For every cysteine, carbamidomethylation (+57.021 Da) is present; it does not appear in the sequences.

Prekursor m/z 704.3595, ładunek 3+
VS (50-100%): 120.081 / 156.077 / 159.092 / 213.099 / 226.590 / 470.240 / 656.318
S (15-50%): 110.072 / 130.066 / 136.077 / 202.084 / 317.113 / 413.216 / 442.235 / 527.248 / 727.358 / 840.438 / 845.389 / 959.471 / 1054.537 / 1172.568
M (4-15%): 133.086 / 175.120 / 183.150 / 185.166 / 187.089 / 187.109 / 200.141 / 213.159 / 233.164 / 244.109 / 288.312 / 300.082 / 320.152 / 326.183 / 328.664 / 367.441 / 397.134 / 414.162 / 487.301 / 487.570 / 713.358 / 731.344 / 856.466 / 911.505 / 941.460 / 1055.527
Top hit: SNDPIGFNIVDVLAWGSIGH (99%)
Modifications: none
Theoretical neutral mass: 2110.0484 Da
Precursor error: +3.9 ppm
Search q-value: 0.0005
Precursor neutral mass: 2110.057 Da
Specificity: one end was not made by the enzyme
Order not fixed by the main ion series: S1-N2, G6-F7, I9-V10
Identified fragments: 110.072 is Imm-H, 120.081 is Imm-F, 156.077 is y1, 159.092 is Imm-W, 185.166 is IV-CO internal, 202.084 is b2, 213.099 is y2, 213.159 is IV internal, 244.109 is WG internal, 300.082 is b3-NH3, 317.113 is b3, 326.183 is y3, 328.664 is y6²⁺, 397.134 is b4-NH3, 413.216 is y4, 414.162 is b4, 442.235 is NIVD internal, 470.240 is y5, 527.248 is b5, 656.318 is y6, 727.358 is y7, 731.344 is b7, 840.438 is y8, 845.389 is b8, 1054.537 is y10, 1172.568 is b11

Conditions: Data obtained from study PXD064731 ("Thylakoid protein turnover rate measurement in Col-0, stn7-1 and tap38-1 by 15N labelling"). Source organism: Arabidopsis thaliana. Recorded for this sample: strain: Col-0; genotype: wild type; treatment: 15N metabolic labelling. Digestion protease: trypsin. Instrument: Orbitrap Exploris 240, HCD.